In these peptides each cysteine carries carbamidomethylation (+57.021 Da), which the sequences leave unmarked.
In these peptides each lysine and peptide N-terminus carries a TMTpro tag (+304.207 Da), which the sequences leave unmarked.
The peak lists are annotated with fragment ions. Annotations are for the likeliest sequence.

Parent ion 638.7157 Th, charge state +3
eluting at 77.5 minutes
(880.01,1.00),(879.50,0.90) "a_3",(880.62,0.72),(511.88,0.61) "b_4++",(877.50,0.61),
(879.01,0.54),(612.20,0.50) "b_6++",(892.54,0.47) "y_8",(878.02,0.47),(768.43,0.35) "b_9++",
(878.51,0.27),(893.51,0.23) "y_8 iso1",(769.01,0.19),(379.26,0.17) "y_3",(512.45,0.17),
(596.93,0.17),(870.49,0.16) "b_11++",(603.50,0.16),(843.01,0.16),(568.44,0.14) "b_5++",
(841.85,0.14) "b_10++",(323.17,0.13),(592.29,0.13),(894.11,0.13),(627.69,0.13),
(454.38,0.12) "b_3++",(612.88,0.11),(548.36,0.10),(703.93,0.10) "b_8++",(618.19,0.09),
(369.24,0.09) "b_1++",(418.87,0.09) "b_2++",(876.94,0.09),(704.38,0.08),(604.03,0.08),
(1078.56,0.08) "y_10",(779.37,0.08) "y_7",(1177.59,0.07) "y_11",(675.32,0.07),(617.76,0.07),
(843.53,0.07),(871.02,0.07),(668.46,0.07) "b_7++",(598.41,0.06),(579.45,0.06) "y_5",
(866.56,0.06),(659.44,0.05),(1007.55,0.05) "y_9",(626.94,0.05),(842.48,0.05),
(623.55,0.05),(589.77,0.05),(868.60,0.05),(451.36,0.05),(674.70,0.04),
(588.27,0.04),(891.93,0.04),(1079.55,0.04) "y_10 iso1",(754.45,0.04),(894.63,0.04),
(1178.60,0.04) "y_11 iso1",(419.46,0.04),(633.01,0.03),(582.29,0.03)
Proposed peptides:
  KVADLSLAEFGR [0.99]
Modified residues: only the fixed ones
Share of listed intensity explained: 41%
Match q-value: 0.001
Protein match: Adenosylhomocysteinase (ahcY, A0A291Q9P7)
Termini: one end was not made by the enzyme

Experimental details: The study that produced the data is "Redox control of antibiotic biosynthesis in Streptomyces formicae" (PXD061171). The specimen is from Streptomyces formicae. Recorded for this sample: material: whole-cell biomass; medium: SFM agar; time: 5 days growth. Enzymatic digestion was performed using trypsin. Instrument used: Orbitrap Eclipse. Fragmentation used: CID. Expect fragment mass errors of up to 0.5 m/z.